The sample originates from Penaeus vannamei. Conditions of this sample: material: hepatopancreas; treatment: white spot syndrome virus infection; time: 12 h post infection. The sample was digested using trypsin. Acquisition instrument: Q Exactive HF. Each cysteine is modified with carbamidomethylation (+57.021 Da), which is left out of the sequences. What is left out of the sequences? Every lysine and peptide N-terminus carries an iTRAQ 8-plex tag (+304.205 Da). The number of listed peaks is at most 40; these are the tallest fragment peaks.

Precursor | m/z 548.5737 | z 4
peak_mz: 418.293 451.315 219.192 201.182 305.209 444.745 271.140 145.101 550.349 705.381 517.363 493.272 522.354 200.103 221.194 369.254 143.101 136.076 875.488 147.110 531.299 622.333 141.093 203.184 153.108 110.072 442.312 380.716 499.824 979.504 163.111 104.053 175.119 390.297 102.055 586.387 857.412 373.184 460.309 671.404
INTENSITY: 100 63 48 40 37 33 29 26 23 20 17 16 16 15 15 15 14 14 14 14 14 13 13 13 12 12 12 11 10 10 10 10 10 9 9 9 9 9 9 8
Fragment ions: imm E = 102.055, imm M = 104.053, tag ion = 305.209, a1 = 390.297, b1 = 418.293, y2²⁺ = 442.312, y1 = 451.315, y3²⁺ = 499.824, b2 = 517.363, y4²⁺ = 550.349, b3-H2O = 586.387, y6²⁺ = 671.404, b6 = 979.504
Assignment: IVSMDELTDKK (confidence 0.99)
Modified residues: only the fixed ones; Elemental formula: C75[13C]21H167N22[15N]3O29S; Calculated monoisotopic mass: 2190.2698 Da; Error: -1.9 ppm; Share of listed intensity explained: 41%; Observed mass: 2190.266 Da